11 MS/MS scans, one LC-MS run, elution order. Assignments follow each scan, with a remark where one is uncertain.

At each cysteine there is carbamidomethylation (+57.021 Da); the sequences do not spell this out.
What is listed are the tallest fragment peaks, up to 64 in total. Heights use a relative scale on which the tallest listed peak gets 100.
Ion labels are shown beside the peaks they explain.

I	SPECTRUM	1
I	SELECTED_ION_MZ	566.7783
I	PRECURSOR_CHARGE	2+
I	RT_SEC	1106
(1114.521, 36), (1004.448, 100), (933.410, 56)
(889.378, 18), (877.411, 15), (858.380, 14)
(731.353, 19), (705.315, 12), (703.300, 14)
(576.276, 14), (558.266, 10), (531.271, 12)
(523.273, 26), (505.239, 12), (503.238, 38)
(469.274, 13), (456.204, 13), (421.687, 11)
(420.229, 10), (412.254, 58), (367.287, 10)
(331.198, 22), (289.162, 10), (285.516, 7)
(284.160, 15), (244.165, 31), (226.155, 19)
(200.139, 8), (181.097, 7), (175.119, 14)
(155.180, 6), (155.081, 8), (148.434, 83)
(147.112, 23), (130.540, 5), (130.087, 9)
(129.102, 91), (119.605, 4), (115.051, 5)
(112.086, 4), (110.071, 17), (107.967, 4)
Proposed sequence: none found

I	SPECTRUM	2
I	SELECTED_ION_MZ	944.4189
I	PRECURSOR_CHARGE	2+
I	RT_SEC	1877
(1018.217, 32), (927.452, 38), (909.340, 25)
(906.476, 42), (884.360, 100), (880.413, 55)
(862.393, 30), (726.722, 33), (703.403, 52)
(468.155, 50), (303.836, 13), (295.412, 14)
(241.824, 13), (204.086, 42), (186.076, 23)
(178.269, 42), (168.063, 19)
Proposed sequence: unassigned

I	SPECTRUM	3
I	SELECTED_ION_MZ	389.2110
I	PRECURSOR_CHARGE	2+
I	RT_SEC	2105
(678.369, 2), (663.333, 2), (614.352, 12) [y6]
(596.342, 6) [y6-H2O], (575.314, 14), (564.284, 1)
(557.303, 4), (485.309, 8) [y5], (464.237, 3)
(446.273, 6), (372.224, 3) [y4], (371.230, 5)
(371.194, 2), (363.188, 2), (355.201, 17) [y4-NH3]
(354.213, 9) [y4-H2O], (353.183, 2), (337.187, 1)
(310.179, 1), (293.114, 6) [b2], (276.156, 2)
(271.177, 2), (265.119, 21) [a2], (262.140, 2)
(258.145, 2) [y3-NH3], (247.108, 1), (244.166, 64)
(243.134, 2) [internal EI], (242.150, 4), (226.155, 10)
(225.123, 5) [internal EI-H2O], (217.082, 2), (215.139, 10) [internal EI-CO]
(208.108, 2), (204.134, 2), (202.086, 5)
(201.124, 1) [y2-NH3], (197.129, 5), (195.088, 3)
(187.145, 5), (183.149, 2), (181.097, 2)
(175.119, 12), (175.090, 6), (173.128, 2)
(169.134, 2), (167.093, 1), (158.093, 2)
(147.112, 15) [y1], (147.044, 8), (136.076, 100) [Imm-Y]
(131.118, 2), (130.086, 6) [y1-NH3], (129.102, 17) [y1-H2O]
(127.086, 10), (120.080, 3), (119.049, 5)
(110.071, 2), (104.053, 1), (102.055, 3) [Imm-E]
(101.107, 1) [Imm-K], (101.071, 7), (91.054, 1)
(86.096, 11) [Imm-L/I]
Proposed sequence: YEIPGAK
Est. probability: 0.70

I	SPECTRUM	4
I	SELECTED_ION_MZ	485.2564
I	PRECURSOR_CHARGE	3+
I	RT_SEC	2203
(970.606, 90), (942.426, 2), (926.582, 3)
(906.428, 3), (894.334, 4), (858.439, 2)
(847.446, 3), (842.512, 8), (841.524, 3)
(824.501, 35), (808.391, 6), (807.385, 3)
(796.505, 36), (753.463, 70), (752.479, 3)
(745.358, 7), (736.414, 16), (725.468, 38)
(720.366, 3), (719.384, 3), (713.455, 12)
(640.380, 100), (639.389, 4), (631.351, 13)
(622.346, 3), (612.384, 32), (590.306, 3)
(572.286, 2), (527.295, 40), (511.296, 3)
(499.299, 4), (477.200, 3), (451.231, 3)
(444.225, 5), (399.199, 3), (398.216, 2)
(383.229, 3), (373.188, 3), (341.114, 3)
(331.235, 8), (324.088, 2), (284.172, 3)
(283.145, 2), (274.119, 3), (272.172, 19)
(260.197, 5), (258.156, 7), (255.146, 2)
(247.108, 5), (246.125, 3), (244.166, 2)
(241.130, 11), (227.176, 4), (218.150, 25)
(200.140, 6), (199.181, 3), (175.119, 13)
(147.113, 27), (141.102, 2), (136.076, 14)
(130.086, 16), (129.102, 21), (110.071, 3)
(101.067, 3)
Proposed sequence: unknown
Part of the spectrum fits: TRPTAILAK, 2+, precursor 485.81. Ions: y1 147.11, y2 218.15, b2 258.16, y3 331.24, b5 527.30, b6 640.38, y7 713.46, b7 753.46, b8 824.50

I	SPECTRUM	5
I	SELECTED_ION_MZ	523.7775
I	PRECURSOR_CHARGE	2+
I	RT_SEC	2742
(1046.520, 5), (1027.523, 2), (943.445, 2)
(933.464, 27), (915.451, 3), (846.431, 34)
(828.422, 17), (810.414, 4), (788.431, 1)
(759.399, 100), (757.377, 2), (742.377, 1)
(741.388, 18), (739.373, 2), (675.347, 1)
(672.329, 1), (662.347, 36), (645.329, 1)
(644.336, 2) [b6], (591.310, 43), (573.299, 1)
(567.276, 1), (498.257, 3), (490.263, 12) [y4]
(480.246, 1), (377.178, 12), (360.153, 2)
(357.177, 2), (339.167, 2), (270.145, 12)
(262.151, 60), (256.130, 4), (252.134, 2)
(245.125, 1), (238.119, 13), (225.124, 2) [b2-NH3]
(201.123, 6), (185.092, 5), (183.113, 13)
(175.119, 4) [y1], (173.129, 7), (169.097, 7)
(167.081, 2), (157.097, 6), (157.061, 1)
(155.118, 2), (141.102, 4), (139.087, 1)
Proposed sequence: QLLSDSDLR
Est. probability: 0.30

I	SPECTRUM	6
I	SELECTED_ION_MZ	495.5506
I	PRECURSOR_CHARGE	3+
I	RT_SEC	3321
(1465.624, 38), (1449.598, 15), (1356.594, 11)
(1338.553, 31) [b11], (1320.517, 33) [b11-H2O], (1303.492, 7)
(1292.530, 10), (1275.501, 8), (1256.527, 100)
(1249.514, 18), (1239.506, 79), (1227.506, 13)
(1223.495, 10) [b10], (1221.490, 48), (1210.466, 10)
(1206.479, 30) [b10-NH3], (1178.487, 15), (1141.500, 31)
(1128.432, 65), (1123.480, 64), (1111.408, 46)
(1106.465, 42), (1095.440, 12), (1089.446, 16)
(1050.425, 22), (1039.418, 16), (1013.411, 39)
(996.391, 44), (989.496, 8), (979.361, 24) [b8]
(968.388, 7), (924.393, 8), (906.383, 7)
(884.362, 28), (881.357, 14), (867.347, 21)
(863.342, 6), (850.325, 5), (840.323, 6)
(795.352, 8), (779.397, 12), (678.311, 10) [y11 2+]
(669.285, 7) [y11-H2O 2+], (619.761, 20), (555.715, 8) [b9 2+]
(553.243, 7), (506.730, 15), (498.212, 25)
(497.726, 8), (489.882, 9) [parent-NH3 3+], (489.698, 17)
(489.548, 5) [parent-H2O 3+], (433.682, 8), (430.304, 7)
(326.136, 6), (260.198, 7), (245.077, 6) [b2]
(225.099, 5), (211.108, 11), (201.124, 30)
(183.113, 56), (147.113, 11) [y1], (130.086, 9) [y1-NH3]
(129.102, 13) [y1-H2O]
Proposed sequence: EDTTTCRDMIDK
Est. probability: 0.50

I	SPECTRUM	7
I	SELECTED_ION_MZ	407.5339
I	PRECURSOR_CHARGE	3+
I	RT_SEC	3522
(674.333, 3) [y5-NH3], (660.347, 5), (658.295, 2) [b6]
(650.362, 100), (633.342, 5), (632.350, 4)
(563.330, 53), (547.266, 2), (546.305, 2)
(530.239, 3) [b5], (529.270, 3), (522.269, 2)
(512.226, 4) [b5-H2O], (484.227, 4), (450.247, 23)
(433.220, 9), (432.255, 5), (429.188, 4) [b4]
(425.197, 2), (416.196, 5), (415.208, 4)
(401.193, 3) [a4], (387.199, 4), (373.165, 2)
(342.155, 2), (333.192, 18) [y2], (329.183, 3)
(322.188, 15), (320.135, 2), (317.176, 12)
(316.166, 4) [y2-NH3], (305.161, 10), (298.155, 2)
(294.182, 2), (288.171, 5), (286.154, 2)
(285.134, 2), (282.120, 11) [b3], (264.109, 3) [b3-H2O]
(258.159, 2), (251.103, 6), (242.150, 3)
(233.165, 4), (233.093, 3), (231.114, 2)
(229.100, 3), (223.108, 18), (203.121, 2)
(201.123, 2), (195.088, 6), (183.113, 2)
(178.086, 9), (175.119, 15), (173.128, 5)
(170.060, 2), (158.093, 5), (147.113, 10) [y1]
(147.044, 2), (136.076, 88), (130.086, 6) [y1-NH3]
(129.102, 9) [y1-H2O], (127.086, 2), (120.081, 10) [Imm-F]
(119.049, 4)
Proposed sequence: SGHFTQMVWK
Est. probability: 0.90
Modified residues: none | Chemical formula: C56H81N15O14S | Theoretical neutral mass: 1219.5808 Da | Intensity explained: 16%

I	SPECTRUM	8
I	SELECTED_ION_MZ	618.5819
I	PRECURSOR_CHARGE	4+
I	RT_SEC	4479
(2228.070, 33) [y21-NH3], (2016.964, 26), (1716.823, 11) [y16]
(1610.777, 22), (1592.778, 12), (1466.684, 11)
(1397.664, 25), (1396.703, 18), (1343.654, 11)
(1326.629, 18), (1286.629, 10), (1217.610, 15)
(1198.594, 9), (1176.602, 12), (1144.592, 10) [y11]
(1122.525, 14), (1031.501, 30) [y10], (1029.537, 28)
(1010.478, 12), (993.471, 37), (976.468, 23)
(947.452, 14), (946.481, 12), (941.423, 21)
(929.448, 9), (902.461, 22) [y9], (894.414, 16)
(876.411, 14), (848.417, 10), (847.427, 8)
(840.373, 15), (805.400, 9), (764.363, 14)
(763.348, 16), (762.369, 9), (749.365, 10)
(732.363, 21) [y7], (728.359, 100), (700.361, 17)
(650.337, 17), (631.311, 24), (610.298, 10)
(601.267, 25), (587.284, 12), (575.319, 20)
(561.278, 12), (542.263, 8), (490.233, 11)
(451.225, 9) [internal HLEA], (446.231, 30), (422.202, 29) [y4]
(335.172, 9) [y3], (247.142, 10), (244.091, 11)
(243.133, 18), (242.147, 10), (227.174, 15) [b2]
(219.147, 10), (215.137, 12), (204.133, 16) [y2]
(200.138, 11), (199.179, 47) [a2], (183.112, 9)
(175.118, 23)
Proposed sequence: LLQVTSLHNPSHLEAVNPVSMGK
Est. probability: 0.90
Modified residues: none | Chemical formula: C108H179N31O33S | Theoretical neutral mass: 2470.3002 Da | Intensity explained: 22%

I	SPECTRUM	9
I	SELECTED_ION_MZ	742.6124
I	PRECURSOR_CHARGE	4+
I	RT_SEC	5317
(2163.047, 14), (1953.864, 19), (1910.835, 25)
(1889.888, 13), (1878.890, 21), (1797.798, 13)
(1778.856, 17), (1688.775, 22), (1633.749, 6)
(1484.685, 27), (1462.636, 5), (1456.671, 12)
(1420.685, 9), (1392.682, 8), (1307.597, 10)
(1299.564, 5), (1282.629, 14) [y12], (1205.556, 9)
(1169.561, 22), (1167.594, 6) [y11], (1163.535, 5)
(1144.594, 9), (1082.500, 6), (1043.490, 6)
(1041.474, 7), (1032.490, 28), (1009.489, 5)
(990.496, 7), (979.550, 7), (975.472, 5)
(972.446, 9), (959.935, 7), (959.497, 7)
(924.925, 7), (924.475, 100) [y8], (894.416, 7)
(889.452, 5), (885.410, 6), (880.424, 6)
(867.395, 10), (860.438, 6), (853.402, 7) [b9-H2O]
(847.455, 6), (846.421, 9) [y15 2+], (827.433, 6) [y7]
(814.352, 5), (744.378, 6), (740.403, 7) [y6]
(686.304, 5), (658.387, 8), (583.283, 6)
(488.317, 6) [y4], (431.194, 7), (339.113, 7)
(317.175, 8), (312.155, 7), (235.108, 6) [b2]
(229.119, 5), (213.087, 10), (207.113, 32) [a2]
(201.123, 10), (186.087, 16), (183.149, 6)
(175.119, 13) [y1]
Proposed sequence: SFSNAGVAHYELYFVDGSVPSHDIVTR
Est. probability: 0.90
Modified residues: none | Chemical formula: C134H195N35O42 | Theoretical neutral mass: 2966.4199 Da | Intensity explained: 28%

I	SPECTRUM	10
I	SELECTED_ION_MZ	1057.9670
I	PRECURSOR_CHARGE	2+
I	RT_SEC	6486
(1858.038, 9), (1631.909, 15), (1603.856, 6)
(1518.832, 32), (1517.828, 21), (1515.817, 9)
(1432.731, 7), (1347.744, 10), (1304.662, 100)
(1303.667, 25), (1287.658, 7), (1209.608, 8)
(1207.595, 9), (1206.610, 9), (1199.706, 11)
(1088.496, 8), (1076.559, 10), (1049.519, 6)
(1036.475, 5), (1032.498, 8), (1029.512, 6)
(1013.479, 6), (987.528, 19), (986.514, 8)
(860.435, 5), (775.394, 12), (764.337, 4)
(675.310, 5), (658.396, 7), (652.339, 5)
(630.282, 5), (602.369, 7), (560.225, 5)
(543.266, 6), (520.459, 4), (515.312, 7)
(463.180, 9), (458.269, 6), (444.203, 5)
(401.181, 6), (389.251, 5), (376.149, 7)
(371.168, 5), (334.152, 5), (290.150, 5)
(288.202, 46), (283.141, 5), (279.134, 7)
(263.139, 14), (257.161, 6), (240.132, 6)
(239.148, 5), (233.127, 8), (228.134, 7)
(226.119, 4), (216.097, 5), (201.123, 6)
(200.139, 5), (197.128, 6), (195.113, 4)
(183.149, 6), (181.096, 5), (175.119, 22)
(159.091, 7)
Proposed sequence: unknown

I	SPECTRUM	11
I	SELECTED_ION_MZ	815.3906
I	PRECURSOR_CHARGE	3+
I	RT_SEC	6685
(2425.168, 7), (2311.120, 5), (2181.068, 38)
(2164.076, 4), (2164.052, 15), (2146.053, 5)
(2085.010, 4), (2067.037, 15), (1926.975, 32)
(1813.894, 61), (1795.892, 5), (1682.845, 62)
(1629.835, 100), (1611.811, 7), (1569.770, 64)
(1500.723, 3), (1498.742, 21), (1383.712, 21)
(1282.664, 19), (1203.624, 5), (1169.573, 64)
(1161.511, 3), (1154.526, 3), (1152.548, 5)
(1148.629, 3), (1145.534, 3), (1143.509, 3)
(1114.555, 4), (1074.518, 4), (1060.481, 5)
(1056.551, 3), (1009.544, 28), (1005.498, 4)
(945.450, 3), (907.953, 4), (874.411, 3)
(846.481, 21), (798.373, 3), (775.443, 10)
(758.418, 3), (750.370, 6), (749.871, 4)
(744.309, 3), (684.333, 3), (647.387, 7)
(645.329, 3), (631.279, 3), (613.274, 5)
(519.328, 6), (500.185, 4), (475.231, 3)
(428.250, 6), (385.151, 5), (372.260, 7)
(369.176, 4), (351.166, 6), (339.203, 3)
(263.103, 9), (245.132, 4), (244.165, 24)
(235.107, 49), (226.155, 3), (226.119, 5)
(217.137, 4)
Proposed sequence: not identified

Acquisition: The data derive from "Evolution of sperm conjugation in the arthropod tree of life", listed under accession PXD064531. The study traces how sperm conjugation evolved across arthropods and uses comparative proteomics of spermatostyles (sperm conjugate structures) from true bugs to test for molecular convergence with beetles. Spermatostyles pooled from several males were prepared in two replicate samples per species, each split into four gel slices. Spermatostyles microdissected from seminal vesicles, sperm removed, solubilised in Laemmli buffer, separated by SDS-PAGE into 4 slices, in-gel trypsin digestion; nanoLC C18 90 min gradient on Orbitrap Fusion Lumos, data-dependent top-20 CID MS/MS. Sample conditions: organism: Cuerna striata; material: spermatostyles (pooled from several males); extract: SDS-PAGE gel slice, in-gel tryptic digest; fraction: gel slice 2. Peptides were produced with trypsin as the protease. The experiment used Orbitrap Fusion Lumos as its mass spectrometer.